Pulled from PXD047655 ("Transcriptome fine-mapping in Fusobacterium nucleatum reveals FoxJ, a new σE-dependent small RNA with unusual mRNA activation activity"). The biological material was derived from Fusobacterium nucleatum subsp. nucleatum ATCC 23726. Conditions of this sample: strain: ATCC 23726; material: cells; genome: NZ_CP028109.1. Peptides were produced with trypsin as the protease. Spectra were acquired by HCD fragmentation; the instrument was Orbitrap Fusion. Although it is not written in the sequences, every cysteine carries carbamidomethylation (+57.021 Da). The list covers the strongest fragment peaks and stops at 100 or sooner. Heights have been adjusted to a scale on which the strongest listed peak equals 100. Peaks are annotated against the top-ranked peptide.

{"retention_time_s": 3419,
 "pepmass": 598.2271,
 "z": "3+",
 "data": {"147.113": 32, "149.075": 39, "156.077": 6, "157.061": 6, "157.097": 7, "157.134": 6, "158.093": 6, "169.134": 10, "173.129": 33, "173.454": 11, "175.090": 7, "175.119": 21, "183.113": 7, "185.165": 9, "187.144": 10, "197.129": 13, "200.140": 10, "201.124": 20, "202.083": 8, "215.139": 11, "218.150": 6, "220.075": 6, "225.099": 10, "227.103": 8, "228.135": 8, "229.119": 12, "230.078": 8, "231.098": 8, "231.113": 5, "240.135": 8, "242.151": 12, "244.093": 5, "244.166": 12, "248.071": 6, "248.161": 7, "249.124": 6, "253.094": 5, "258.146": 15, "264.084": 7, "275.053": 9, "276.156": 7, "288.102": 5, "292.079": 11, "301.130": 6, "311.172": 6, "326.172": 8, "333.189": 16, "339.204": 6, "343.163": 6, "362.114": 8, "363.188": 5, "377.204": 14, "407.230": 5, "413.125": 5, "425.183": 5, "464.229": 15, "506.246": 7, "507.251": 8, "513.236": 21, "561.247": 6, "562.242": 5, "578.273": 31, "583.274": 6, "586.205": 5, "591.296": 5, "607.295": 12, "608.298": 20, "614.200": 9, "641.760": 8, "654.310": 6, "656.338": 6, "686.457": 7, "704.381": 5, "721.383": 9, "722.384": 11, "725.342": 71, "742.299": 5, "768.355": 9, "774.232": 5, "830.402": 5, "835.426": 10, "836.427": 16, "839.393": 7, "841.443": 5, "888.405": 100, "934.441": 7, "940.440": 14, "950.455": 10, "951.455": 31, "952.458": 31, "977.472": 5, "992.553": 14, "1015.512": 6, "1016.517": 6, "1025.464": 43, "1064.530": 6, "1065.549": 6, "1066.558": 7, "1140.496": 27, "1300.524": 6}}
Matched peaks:
* 175.119 = y1
* 333.189 = y3
* 464.229 = y4
* 578.273 = y5
* 725.342 = y6
* 888.405 = y7
* 1025.464 = y8
* 513.236 = y8^2
* 1140.496 = y9
* 1300.524 = y10
* 292.079 = b2
* 158.093 = y1-NH3
* 561.247 = y5-NH3
* 562.242 = y9-NH3^2
* 641.760 = y10-H2O^2
* 742.299 = y12-H2O^2
* 264.084 = a2
* 362.114 = internal-CSN
* 413.125 = internal-CN[Deamidated]H
* 425.183 = internal-YFN
Best hit: MCSNCN[Deamidated]HYFNMSAR 95%
Mods: deamidation on N6
Formula: C71H105N23O24S4
Theoretical neutral mass: 1791.6586 Da
Protein match: Acetyl-coenzyme A carboxylase carboxyl transferase subunit beta (accD, Q8RGA0)
Location: 74-87
Species: Fusobacterium nucleatum
Neutral mass: 1791.659 Da